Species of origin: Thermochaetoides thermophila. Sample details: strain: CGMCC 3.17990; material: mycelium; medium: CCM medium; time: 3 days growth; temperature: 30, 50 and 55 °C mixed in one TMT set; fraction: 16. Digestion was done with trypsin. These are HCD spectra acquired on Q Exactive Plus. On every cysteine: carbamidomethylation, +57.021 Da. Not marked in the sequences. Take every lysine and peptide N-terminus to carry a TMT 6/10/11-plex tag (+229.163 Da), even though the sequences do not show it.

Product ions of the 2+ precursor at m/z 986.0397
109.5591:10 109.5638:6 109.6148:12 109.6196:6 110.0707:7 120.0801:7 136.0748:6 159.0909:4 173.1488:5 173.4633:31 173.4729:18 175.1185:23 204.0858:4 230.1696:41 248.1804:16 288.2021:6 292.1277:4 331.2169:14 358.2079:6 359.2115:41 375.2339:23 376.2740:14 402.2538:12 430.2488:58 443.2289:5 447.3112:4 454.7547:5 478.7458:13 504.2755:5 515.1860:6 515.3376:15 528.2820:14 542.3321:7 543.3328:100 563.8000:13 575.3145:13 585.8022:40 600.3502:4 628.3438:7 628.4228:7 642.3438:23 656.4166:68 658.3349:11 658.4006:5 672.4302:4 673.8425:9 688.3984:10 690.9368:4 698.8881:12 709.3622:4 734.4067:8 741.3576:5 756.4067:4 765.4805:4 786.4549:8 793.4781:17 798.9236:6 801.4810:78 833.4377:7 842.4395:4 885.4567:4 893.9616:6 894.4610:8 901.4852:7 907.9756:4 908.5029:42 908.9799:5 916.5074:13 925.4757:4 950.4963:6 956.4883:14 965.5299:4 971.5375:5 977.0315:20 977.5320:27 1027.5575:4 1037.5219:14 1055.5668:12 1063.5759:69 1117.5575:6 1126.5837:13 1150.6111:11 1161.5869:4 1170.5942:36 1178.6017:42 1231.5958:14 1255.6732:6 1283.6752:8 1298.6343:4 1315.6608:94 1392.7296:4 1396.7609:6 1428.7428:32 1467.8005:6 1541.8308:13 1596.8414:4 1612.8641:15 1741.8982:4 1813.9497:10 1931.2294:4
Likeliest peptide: EALIHDFDLLAESLR
Estimated confidence: 99%
Close rivals: none
Mods: only the fixed ones
Chemical formula: C86[13C]4H144N21[15N]O27
Precursor mass error: -1.4 ppm
Share of listed intensity explained: 73%
Bond coverage: 14 of 14
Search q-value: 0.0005
Protein match: Mediator of RNA polymerase II transcription subunit 10 (MED10, G0S431)
Organism: Chaetomium thermophilum
Neutral mass: 1970.065 Da
Annotated peaks:
m/z 110.07: imm H
m/z 120.08: imm F
m/z 175.12: y1
m/z 230.17: tag ion
m/z 288.20: y2
m/z 331.22: a1
m/z 358.21: y3-NH3
m/z 359.21: b1
m/z 375.23: y3
m/z 402.25: a2
m/z 430.25: b2
m/z 504.28: y4
m/z 515.19: HDFD internal
m/z 515.34: a3
m/z 543.33: b3
m/z 575.31: y5
m/z 585.80: b8++
m/z 628.42: a4
m/z 642.34: b9++
m/z 656.42: b4
m/z 658.33: y11++
m/z 688.40: y6
m/z 698.89: b10++
m/z 734.41: b11++
m/z 765.48: a5
m/z 793.48: b5
m/z 798.92: b12++
m/z 801.48: y7
m/z 833.44: b13-H2O++
m/z 842.44: b13++
m/z 908.50: b6
m/z 916.51: y8
m/z 977.03: parent-H2O++
m/z 977.53: parent-NH3++
m/z 1055.57: b7
m/z 1063.58: y9
m/z 1170.59: b8
m/z 1178.60: y10
m/z 1283.68: b9
m/z 1298.63: y11-NH3
m/z 1315.66: y11
m/z 1396.76: b10
m/z 1428.74: y12
m/z 1467.80: b11
m/z 1541.83: y13
m/z 1596.84: b12
m/z 1612.86: y14